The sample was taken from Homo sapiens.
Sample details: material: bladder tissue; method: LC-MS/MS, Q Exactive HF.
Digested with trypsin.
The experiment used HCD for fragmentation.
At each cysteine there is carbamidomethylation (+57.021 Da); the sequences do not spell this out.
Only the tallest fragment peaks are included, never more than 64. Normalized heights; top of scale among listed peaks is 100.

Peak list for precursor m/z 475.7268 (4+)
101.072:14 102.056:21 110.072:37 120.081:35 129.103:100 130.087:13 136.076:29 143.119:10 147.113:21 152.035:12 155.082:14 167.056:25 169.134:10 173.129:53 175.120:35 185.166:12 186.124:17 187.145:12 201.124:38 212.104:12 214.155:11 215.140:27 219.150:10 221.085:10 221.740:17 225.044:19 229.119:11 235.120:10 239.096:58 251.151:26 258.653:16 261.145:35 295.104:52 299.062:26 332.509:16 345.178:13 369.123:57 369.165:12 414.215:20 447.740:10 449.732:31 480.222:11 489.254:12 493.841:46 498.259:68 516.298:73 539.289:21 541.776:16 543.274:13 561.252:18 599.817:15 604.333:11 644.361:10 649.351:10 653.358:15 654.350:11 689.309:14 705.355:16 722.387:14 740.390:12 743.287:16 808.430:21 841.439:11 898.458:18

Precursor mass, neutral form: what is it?
1898.878 Da, obtained as 4 × (m/z − 1.00728).

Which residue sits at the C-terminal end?
Arginine, written R.

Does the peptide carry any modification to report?
Yes, the peptide carries oxidation on M4.

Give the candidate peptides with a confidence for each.
LHYM(ox)QESPGTSHPMLR (0.99)

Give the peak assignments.
mz,ion
101.072,immonium Q
102.056,immonium E
110.072,immonium H
136.076,immonium Y
175.120,y1
251.151,b2
258.653,y4++
332.509,y9+++
414.215,b3
449.732,y8++
480.222,int PGTSH
489.254,y9-H2O++
498.259,y9++
516.298,y4
541.776,y10++
561.252,b4
653.358,y5
689.309,b5
740.390,y6
841.439,y7
898.458,y8

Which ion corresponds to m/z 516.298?
The peak at m/z 516.298 comes from y4, that is, the last 4 residues (PMLR), charge 1+.

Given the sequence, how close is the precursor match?
The theoretical value, m/z 475.7265, yields a relative error of +0.7 ppm.